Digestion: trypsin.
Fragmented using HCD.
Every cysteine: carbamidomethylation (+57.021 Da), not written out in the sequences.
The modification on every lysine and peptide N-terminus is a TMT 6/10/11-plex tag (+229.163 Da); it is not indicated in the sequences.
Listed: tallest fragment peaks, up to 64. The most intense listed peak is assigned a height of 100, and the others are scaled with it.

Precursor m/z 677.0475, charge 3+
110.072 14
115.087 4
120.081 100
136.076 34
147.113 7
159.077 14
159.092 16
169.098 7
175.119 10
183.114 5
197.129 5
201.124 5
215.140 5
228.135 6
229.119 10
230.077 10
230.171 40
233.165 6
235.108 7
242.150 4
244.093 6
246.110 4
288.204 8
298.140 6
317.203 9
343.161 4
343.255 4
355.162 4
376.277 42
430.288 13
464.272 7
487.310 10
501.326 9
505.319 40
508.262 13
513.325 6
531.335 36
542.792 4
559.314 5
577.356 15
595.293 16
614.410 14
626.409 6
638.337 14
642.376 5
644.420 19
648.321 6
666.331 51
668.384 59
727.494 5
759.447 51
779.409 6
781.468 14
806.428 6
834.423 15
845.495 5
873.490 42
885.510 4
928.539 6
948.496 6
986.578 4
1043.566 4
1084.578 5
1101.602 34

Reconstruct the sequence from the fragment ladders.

Taking the precursor at m/z 677.0475 with its charge of 3+, we get a neutral mass of 2028.121 Da.

y series (read from the C-terminus; start 19.018, water plus a proton):
y1 376.277: +357.259 = K(+229.16)
y2 505.319: +129.042 = E
y3 668.384: +163.065 = Y
y4 781.468: +113.084 = L/I
y5 928.539: +147.071 = F
y6 1043.566: +115.027 = D
End of the y ladder to MH+: 985.56 = a gap, not read here

b series, N-terminal end first, starting from the mass of a proton (1.007):
b1 317.203: +316.196 = S with the terminal +229.16
b2 430.288: +113.085 = L/I
b3 531.335: +101.047 = T
b4 644.420: +113.085 = L/I
b5 759.447: +115.027 = D
b6 873.490: +114.043 = N
b7 986.578: +113.088 = L/I
b8 1101.602: +115.024 = D

The matched peptide reads SLTIDNLDFLYEK and has a calculated mass of 2028.119 Da. The steps do not tell L from I, so the letters chosen there are not shown by the ladders.

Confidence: 0.99
Peak annotations: Imm-F at 120.08, Imm-Y at 136.08, int(LT-H2O) at 197.13, int(ID-CO) at 201.12, int(LT) at 215.14, int(NL) at 228.14, int(ID) at 229.12, int(DN) at 230.08, cleaved tag at 230.17, b1 at 317.20, int(IDN) at 343.16, y1 at 376.28, b2 at 430.29, y2-H2O at 487.31, y2 at 505.32, b3-H2O at 513.33, b3 at 531.34, b4-H2O at 626.41, b4 at 644.42, y3 at 668.38, b5 at 759.45, y4 at 781.47, a6 at 845.50, b6 at 873.49, y5 at 928.54, b7 at 986.58, y6 at 1043.57, b8-NH3 at 1084.58, b8 at 1101.60